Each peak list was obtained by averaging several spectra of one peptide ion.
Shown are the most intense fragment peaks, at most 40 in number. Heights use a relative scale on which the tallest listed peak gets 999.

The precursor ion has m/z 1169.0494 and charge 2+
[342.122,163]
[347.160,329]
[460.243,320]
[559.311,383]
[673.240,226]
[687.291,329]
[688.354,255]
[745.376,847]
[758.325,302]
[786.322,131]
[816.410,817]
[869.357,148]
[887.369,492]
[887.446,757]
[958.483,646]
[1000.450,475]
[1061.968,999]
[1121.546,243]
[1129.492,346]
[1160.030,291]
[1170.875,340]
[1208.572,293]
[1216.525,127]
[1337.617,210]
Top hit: LTPDEMAELESYAAAGEVLGDR 99%
Mods: none | Theoretical neutral mass: 2336.0842 Da | Backbone bonds with an ion: 15 of 21 | Stretches of unproven order: L1-T2, P3-M6, G20-R22
Annotated peaks: 347.160 (y3 +GDR), 460.243 (y4 +L), 559.311 (y5 +V), 688.354 (y6 +E), 745.376 (y7 +G), 816.410 (y8 +A), 887.446 (y9 +A), 958.483 (y10 +A), 1121.546 (y11 +Y), 1208.572 (y12 +S), 1337.617 (y13 +E), 1061.968 (y20²⁺), 687.291 (b6), 758.325 (b7 +A), 887.369 (b8 +E), 1000.450 (b9 +L), 1129.492 (b10 +E), 1216.525 (b11 +S), 869.357 (b8-H2O), 1160.030 (precursor-H2O²⁺), 342.122 (internal PDE), 673.240 (internal PDEMAE)

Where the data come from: Sample from Zea mays. The fragments were produced by CID.